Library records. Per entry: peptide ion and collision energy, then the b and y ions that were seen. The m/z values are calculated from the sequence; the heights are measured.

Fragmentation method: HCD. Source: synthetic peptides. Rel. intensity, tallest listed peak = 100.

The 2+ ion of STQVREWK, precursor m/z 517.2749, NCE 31
BEGIN PEAKS
(147.113; 71) [y1]
(189.087; 36) [b2]
(317.146; 10) [b3]
(333.192; 72) [y2]
(416.214; 2) [b4]
(423.235; 41) [y6^2+]
(444.222; 8) [b7^2+]
(462.235; 3) [y3]
(473.759; 51) [y7^2+]
(572.315; 21) [b5]
(618.336; 39) [y4]
(701.358; 93) [b6]
(717.404; 64) [y5]
(845.463; 100) [y6]
(887.437; 56) [b7]
(946.510; 6) [y7]
END PEAKS

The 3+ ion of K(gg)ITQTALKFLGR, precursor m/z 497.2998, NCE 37
BEGIN PEAKS
(175.119; 25) [y1]
(232.140; 15) [y2]
(310.698; 6) [y5^2+]
(345.224; 27) [y3]
(356.229; 6) [b2]
(402.758; 5) [y7^2+]
(453.282; 19) [y8^2+]
(492.293; 100) [y4]
(499.803; 4) [b8^2+]
(517.311; 9) [y9^2+]
(567.835; 73) [y10^2+]
(585.336; 5) [b4]
(620.388; 82) [y5]
(624.377; 28) [y11^2+]
(658.390; 4) [b11^2+]
(733.472; 44) [y6]
(757.420; 5) [b6]
(804.509; 42) [y7]
(905.557; 62) [y8]
(1033.615; 12) [y9]
(1134.663; 19) [y10]
END PEAKS

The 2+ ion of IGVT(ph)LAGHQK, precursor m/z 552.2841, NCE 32
BEGIN PEAKS
(147.113; 51) [y1]
(171.113; 33) [b2]
(270.181; 10) [b3]
(275.171; 30) [y2]
(412.230; 30) [y3]
(469.252; 47) [y4]
(495.742; 23) [y9^2+]
(540.289; 100) [y5]
(653.373; 72) [y6]
(990.477; 24) [y9]
END PEAKS

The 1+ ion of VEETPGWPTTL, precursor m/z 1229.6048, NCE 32
BEGIN PEAKS
(229.118; 17) [b2]
(233.150; 20) [y2]
(334.197; 6) [y3]
(358.161; 8) [b3]
(431.250; 100) [y4]
(459.209; 14) [b4]
(613.283; 8) [b6]
(617.329; 25) [y5]
(771.404; 63) [y7]
(799.362; 25) [b7]
(872.451; 3) [y8]
END PEAKS

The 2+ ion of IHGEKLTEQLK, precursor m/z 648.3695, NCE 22
BEGIN PEAKS
(147.113; 4) [y1]
(251.150; 66) [b2]
(260.197; 5) [y2]
(308.172; 4) [b3]
(388.255; 5) [y3]
(437.214; 5) [b4]
(523.298; 4) [y9^2+]
(565.309; 5) [b5]
(575.317; 22) [b10^2+]
(591.828; 75) [y10^2+]
(731.430; 7) [y6]
(859.525; 7) [y7]
(908.484; 6) [b8]
(988.567; 5) [y8]
(1036.542; 6) [b9]
(1045.589; 100) [y9]
(1149.626; 14) [b10]
END PEAKS

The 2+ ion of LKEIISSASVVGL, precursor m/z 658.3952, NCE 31
BEGIN PEAKS
(132.102; 40) [y1]
(189.123; 100) [y2]
(242.186; 14) [b2]
(288.192; 49) [y3]
(371.229; 16) [b3]
(421.753; 4) [b8^2+]
(465.269; 8) [b9^2+]
(484.313; 21) [b4]
(514.803; 3) [b10^2+]
(597.397; 28) [b5]
(684.429; 10) [b6]
(771.461; 8) [b7]
(842.498; 19) [b8]
(929.530; 44) [b9]
(1028.599; 60) [b10]
(1127.667; 22) [b11]
(1184.688; 11) [b12]
END PEAKS

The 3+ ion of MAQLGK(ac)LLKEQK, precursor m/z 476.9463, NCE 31
BEGIN PEAKS
(147.113; 23) [y1]
(203.085; 39) [b2]
(275.171; 26) [y2]
(323.200; 2) [y5^2+]
(331.143; 24) [b3]
(379.742; 5) [y6^2+]
(404.214; 17) [y3]
(444.228; 2) [b4]
(464.795; 13) [y7^2+]
(493.306; 78) [y8^2+]
(532.309; 44) [y4]
(549.848; 87) [y9^2+]
(613.877; 36) [y10^2+]
(645.393; 42) [y5]
(649.396; 100) [y11^2+]
(671.354; 2) [b6]
(758.477; 46) [y6]
(928.583; 9) [y7]
(985.604; 52) [y8]
(1098.688; 25) [y9]
END PEAKS